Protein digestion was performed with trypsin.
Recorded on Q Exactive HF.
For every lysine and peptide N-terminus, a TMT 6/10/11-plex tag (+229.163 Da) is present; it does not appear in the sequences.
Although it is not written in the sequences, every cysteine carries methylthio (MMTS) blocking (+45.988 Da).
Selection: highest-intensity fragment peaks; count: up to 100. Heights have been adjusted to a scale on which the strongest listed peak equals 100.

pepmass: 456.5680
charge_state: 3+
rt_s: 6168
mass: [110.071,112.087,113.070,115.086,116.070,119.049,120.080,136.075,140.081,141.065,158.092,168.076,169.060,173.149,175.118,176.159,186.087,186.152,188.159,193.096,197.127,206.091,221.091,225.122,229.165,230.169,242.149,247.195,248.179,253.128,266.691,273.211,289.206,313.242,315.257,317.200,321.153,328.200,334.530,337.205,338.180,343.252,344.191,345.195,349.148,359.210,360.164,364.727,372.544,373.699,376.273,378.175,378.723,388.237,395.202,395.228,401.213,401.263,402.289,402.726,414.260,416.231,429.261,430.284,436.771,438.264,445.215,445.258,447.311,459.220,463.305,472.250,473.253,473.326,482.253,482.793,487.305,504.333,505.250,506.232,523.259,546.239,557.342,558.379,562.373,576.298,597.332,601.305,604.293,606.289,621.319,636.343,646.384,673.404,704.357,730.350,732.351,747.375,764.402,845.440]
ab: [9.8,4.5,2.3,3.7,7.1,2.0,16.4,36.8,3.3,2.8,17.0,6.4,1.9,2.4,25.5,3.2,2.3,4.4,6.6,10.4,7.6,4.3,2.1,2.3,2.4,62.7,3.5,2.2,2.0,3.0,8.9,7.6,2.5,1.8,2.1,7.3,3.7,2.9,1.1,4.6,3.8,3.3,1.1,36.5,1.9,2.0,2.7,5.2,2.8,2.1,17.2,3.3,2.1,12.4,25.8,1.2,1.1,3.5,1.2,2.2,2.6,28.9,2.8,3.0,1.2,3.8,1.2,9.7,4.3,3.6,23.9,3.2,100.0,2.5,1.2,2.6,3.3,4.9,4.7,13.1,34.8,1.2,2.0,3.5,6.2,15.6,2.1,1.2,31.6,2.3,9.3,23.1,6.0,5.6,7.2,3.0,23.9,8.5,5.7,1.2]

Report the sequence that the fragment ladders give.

Neutral mass 1366.682 Da (precursor m/z 456.5680, 3+).

Start at 19.018 (water plus a proton) and follow the y series from the C-terminus:
y1 175.118: +156.100 = R
y2 338.180: +163.062 = Y
y3 395.202: +57.022 = G
y4 523.259: +128.057 = Q
y5 636.343: +113.084 = L/I
y6 764.402: +128.059 = Q
From the end of the y ladder to the whole peptide (MH+): 603.29 = a stretch that the mass alone does not identify

b ladder, starting at 1.007 for a proton, read from the N-terminus:
b1 345.195: +344.188 = D with the terminal +229.16
b2 416.231: +71.036 = A
b3 473.253: +57.022 = G
b4 604.293: +131.040 = M
b5 732.351: +128.058 = Q
b6 845.440: +113.089 = L/I

The match is DAGMQLQGYR (calculated mass 1366.687 Da). The masses do not tell L from I, so that choice is not read from the ladders.

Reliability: very strong, 99%
Identified fragments:
112.087  immonium R-NH3
136.075  immonium Y
158.092  y1-NH3
175.118  y1
186.087  int(QG)
193.096  int(GY-CO)
221.091  int(GY)
230.169  whole tag
242.149  int(QL)
317.200  a1
321.153  y2-NH3
338.180  y2
345.195  b1
349.148  int(QGY)
378.175  y3-NH3
388.237  a2
395.202  y3
416.231  b2
445.258  a3
473.253  b3
505.250  y4-H2O
506.232  y4-NH3
523.259  y4
576.298  a4
604.293  b4
636.343  y5
704.357  a5
732.351  b5
747.375  y6-NH3
764.402  y6
845.440  b6